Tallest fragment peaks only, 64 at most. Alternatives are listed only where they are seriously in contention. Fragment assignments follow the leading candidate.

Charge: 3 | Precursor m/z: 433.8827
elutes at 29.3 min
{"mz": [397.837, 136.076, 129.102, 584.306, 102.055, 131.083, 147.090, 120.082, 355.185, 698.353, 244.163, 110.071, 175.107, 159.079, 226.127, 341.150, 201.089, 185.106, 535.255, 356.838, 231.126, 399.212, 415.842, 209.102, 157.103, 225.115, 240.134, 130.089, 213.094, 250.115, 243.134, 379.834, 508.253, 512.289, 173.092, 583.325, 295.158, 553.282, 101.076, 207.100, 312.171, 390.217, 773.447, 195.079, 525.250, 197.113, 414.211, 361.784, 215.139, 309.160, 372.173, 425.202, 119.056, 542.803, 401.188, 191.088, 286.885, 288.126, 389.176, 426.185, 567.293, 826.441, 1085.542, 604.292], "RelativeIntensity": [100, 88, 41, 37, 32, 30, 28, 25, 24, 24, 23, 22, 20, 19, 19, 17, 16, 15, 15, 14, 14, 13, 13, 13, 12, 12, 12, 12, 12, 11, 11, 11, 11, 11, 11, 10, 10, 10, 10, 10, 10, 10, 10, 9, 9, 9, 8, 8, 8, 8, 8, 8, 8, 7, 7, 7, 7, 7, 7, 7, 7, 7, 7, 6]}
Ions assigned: y_2 +PK 244.163 | y_5 +PDQ 584.306 | b_4 553.282 | y_1-H2O 129.102 | b_3-NH3 389.176 | imm(F) 120.082 | imm(Y) 136.076
Peptide call: KNYFYPDQPK - very likely
Molecular formula: C62H86N14O17 | Monoisotopic mass: 1298.6295 Da | Error: -2.5 ppm | Matched intensity: 22% | Bonds covered: 3 of 9 | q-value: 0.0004 | Source protein: Aspartyl/glutamyl-tRNA(Asn/Gln) amidotransferase subunit B (gatB, Q8NR05) | Location: 86-95 | Observed mass: 1298.626 Da

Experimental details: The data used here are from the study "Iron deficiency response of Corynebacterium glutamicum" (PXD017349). In terms of species, the sample is from Corynebacterium glutamicum ATCC 13032. The sample: strain: ATCC 13032; genotype: wild type; material: cells; medium: glucose minimal medium; time: late exponential phase; treatment: regular iron; dose: 36 µM iron. The protease used was trypsin. Instrument = TripleTOF 6600.